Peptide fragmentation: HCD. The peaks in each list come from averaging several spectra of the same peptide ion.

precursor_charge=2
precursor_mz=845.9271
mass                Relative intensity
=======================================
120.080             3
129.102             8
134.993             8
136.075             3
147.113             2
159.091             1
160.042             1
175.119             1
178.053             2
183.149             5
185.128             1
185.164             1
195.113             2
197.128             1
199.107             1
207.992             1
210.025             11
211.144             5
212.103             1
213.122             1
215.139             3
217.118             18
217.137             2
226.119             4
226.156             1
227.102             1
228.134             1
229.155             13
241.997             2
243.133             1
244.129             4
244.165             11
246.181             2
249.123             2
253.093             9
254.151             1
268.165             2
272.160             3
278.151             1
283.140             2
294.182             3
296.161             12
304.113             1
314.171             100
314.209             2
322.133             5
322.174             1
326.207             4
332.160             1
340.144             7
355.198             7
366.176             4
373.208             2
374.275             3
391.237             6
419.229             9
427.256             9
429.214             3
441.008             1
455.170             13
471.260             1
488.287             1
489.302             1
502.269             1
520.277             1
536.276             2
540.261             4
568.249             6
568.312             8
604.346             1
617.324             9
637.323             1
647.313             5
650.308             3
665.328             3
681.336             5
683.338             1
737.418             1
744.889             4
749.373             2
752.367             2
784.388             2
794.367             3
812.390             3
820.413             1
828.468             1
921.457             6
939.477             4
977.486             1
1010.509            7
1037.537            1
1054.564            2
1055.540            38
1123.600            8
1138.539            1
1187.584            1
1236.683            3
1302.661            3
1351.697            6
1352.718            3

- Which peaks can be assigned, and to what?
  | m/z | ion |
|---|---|
| 147.113 | y(1) |
| 246.181 | y(2) |
| 374.275 | y(3) |
| 489.302 | y(4) |
| 737.418 | y(6) |
| 939.477 | y(8) |
| 1010.509 | y(9) |
| 1123.600 | y(10) |
| 1236.683 | y(11) |
| 1351.697 | y(12) |
| 744.889 | y(13)(2+) |
| 340.144 | b(3) |
| 455.170 | b(4) |
| 568.249 | b(5) |
| 681.336 | b(6) |
| 752.367 | b(7) |
| 129.102 | y(1)-H2O |
| 229.155 | y(2)-NH3 |
| 921.457 | y(8)-H2O |
| 322.133 | b(3)-H2O |
| 540.261 | a(5) |
| 254.151 | IAS-H2O internal |
| 272.160 | IAS internal |
| 304.113 | SDT internal |
| 366.176 | HDI internal |
| 120.080 | imm. F |
| 1352.718 | y(12) iso1 |

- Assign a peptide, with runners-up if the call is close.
  AMHDIIASDTFDKVK
Estimated confidence: high, 99%